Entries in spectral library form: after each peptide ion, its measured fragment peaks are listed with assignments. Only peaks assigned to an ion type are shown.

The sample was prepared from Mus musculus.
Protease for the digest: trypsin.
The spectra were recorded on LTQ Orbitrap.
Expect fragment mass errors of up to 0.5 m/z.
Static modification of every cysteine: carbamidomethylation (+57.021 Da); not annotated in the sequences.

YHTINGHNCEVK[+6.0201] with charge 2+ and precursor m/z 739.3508
252.23, 0.02 y2
301.23, 0.18 b2
589.36, 0.06 y10++
663.42, 0.09 b11++
730.59, 1.00 precursor-H2O++
792.37, 0.04 y6
963.39, 0.11 y8
1076.50, 0.08 y9
1077.53, 0.04 y9 iso1
1159.61, 0.06 y10-H2O
1160.58, 0.08 y10-NH3
1177.53, 0.20 y10
1178.61, 0.08 y10 iso1
1226.50, 0.05 b10
1227.50, 0.02 b10 iso1
Confidence: secure, 99%

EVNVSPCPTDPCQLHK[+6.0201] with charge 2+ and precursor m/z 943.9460
424.22, 0.02 b4-H2O
442.25, 0.02 b4
511.22, 0.05 b5-H2O
529.21, 0.04 b5
680.04, 0.14 y11++
723.49, 0.14 y12++
768.37, 0.02 b7-H2O
770.51, 0.06 y6-H2O
773.16, 0.04 y13++
786.38, 0.03 b7
788.48, 1.00 y6
789.57, 0.19 y6 iso1
829.86, 0.06 y14++
868.00, 0.03 b15++
879.71, 0.02 y15++
903.60, 0.05 y7
935.15, 0.60 precursor-H2O++
1081.45, 0.08 b10-H2O
1099.39, 0.24 b10
1100.47, 0.06 b10 iso1
1101.63, 0.15 y9
1102.69, 0.04 y9 iso1
1261.52, 0.03 y10
1340.66, 0.03 y11-H2O
1358.64, 0.40 y11
1359.71, 0.14 y11 iso1
1445.65, 0.18 y12
1446.72, 0.06 y12 iso1
1597.71, 0.02 b14
Confidence: secure, 99%

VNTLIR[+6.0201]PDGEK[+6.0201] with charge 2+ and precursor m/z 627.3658
297.22, 0.07 b3-H2O
315.21, 0.07 b3
339.23, 0.38 y3
520.91, 0.24 y9++
551.29, 0.23 y5
578.03, 0.25 y10++
618.54, 1.00 precursor-H2O++
695.38, 0.06 y6-H2O
703.52, 0.22 b6
713.38, 0.28 y6
897.64, 0.06 b8-H2O
915.59, 0.98 b8
916.54, 0.11 b8 iso1
939.48, 0.13 y8
1040.68, 0.17 y9
1041.72, 0.05 y9 iso1
1101.53, 0.21 b10
Confidence: secure, 99%

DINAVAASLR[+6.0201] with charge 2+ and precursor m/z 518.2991
201.16, 0.14 a2
294.32, 0.16 y2
381.35, 0.32 y3
414.34, 0.31 b4
452.24, 0.39 y4
509.14, 1.00 precursor-H2O++
523.33, 0.07 y5
566.39, 0.20 b6-H2O
584.31, 0.19 b6
585.42, 0.06 b6 iso1
622.46, 0.42 y6
638.36, 0.07 b7-NH3
655.35, 0.23 b7
693.59, 0.07 y7
742.43, 0.07 b8
807.53, 0.49 y8
Confidence: secure, 99%